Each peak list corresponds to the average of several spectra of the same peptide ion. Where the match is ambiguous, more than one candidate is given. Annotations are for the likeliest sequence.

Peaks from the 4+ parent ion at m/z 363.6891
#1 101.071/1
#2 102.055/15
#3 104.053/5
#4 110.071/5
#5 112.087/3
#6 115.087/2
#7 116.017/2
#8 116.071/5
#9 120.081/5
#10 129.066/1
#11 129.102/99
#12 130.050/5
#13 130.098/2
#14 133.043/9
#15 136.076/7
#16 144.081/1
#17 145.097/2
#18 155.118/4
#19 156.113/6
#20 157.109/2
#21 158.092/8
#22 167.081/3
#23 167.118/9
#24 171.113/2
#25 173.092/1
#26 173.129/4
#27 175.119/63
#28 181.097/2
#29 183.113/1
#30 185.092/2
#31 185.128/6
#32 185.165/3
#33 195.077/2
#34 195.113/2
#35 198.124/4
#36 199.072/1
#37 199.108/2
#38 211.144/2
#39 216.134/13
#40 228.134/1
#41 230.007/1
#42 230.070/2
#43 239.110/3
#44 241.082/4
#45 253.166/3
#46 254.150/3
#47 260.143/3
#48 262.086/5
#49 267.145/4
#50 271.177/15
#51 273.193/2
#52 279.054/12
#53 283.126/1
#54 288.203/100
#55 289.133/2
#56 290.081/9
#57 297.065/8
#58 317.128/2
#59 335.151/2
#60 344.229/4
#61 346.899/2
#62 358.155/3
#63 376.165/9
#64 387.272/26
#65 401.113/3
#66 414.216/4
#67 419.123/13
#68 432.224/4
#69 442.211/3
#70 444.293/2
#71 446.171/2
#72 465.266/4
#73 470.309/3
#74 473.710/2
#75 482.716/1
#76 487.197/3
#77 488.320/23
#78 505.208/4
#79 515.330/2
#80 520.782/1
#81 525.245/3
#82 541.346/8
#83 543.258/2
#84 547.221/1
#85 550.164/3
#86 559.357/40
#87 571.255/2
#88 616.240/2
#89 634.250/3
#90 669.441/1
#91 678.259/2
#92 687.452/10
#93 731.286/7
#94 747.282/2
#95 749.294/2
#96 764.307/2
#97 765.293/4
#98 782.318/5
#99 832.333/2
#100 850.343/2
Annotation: y(2) at 288.20 | y(1) at 175.12 | y(5) at 559.36 | y(3) at 387.27 | y(4) at 488.32 | imm. E at 102.06 | y(2)-17 at 271.18 | b(2) at 216.13 | internal C(+57.02)EE at 419.12 | y(6) at 687.45 | internal C(+57.02)E at 290.08 | imm. C(cam) at 133.04 | b(3) at 376.17 | y(1)-17 at 158.09 | y(5)-18 at 541.35 | internal C(+57.02)E-28 at 262.09 | imm. M at 104.05 | b(6) at 765.29 | internal MKAT at 432.22 | b(2)-18 at 198.12 | y(8)-18^2+ at 465.27 | b(4) at 505.21 | y(6)^2+ at 344.23 | internal MK at 260.14 | y(4)-18 at 470.31 | imm. R-17 at 112.09 | b(5) at 634.25 | b(4)-18 at 487.20 | internal C(+57.02)EEM at 550.16 | internal C(+57.02)EE-18 at 401.11 | b(3)-18 at 358.16 | internal KC(+57.02) at 289.13 | b(8)-18^2+ at 473.71 | b(2)-17 at 199.11 | b(6)-18 at 747.28 | b(5)-18 at 616.24 | internal AT-28 at 145.10 | y(1)-18 at 157.11 | y(6)-18 at 669.44 | internal AT at 173.09 | b(8)^2+ at 482.72 | internal KC(+57.02)EE at 547.22
Best hit: SKC(+57.02)EEMKATVIR, near certain
Chemical formula: C59H106N18O20S2
Cleavages seen: 10 of 11

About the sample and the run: The sample comes from Homo sapiens. The peptide ions were fragmented by HCD.